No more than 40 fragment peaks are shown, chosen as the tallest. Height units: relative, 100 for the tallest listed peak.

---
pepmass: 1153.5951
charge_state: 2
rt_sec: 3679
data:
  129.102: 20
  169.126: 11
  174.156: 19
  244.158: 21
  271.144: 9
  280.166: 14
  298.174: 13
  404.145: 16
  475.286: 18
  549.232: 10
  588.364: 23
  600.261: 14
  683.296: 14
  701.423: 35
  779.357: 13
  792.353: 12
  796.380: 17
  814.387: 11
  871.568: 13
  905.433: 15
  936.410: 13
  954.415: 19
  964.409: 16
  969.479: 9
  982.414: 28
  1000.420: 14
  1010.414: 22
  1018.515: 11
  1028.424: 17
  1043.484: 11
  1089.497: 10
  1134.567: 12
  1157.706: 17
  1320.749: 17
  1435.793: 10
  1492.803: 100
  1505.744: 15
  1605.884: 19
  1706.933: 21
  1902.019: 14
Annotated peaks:
475.286  y4
588.364  y5
871.568  y8
1157.706  y11
1320.749  y12
1435.793  y13
1492.803  y14
1605.884  y15
1706.933  y16
404.145  b4
600.261  b6
814.387  b8
129.102  y1-H2O
683.296  b7-H2O
796.380  b8-H2O
280.166  internal-PVT-H2O
298.174  internal-PVT
Top candidate: SDNSPVTIGDYSAQAVIINTIK
Certainty: 90%
Could also be: none
Formula: C100H164N26O36
Theoretical neutral mass: 2305.1802 Da
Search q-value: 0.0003
Observed mass: 2305.176 Da
Residues the ladder does not order: S1-S4, P5-V6, S12-Q14, A15-I17, N19-K22

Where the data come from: Proteolytic enzyme: trypsin.